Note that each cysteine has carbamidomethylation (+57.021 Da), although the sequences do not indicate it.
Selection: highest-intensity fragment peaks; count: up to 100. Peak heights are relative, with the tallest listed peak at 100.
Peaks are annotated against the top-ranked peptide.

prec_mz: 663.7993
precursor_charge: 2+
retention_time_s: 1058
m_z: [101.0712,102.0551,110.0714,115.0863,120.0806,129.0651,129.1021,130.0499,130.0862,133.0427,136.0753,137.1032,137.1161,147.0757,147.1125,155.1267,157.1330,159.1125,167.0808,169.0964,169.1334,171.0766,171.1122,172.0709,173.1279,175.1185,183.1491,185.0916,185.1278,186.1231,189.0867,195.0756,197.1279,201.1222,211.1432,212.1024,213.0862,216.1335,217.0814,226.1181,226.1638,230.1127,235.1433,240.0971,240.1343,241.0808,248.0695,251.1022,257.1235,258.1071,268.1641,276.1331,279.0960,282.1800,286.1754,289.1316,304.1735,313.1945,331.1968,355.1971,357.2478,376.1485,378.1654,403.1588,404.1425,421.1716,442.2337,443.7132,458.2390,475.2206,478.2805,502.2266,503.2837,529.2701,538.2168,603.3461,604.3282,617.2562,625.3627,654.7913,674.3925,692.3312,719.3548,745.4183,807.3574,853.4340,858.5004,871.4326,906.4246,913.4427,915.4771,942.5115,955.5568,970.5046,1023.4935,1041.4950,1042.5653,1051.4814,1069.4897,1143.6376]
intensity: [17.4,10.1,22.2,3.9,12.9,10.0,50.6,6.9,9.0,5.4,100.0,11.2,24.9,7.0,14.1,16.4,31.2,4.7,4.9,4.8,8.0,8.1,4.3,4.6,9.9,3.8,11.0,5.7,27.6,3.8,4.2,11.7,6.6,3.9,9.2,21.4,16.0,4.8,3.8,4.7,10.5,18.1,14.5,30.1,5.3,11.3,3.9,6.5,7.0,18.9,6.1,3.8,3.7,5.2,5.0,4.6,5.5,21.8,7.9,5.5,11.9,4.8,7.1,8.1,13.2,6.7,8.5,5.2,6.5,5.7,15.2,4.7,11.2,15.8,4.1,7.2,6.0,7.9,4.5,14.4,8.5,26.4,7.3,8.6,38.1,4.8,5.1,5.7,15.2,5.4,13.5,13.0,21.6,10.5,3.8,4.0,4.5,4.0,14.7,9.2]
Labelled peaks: Y immonium = 136.08, y7 = 807.36, b2-H2O = 240.10, y6 = 692.33, y1-H2O = 137.12, y3 = 313.19, b2 = 258.11, a2 = 230.11, a1 = 101.07, y1 = 155.13, y5 = 529.27, y8 = 906.42, y9 = 1069.49, prec-H2O^2+ = 654.79, b3-NH3 = 404.14, b2-NH3 = 241.08, y2 = 226.16, E immonium = 102.06, y4 = 442.23, b3-H2O = 403.16, b5-H2O = 617.26, internal-YVD = 378.17, b3 = 421.17, b4-H2O = 502.23, y9-H2O = 1051.48
Match: QEYVDYSESAK[Label:13C(6)15N(2)]
Est. probability: 0.99
Mods: a heavy SILAC label on K11
Calculated monoisotopic mass: 1325.5867 Da
Mass error: -2.0 ppm
Cleavages seen: 9 of 10
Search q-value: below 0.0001
Source protein: H/ACA ribonucleoprotein complex subunit DKC1 (DKC1, O60832)
Protein's organism: Homo sapiens
Neutral mass: 1325.584 Da
Order not fixed by the main ion series: Q1-E2

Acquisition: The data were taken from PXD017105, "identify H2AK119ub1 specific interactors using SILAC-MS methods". The biological material was derived from Homo sapiens. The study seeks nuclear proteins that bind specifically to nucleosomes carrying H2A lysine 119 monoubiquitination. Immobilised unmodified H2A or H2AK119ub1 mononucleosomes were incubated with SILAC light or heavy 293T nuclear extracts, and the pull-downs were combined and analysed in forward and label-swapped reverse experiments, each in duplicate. Recorded for this sample: strain: HEK293T; material: nuclear extract pull-down; extract: mononucleosome pull-down, in-gel digest; bait: H2AK119ub1 mononucleosome and unmodified H2A mononucleosome mixed. The proteins had been digested by trypsin. Spectra from Q Exactive, fragmentation method HCD.